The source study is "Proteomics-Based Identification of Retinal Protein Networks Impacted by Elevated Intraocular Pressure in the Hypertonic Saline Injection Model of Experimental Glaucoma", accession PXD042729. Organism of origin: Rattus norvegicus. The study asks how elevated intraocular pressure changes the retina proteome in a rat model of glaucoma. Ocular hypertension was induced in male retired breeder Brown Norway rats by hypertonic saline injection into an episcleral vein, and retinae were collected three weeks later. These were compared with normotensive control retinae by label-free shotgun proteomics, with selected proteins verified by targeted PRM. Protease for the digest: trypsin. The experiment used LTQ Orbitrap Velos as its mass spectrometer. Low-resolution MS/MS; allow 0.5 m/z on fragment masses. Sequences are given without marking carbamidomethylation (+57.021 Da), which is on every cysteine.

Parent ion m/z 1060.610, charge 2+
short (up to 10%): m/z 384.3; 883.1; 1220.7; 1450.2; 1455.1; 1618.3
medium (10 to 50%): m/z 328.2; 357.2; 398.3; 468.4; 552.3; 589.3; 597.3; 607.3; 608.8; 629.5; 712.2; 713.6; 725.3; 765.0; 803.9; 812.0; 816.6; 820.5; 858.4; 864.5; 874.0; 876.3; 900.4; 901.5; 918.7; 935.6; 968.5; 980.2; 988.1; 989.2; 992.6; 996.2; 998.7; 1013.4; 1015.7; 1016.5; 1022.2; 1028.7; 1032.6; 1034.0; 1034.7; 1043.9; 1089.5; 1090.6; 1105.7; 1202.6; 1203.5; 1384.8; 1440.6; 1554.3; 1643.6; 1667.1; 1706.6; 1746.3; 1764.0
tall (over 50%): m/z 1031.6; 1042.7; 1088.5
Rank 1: HLNLSGNKIKDLSTIEPLK
How sure: probable
Modified residues: none; Elemental formula: C94H162N26O29; Calculated mass: 2119.2001 Da; Bond coverage: 6 of 18; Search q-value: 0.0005; Measured neutral mass: 2119.205 Da
Marked peaks: 357.2 -> y3, 468.4 -> y4-18, 864.5 -> b8, 935.6 -> y17^2, 1015.7 -> y9, 1105.7 -> b10, 1202.6 -> b11-18, 1220.7 -> b11, 1384.8 -> y12, 1764.0 -> b16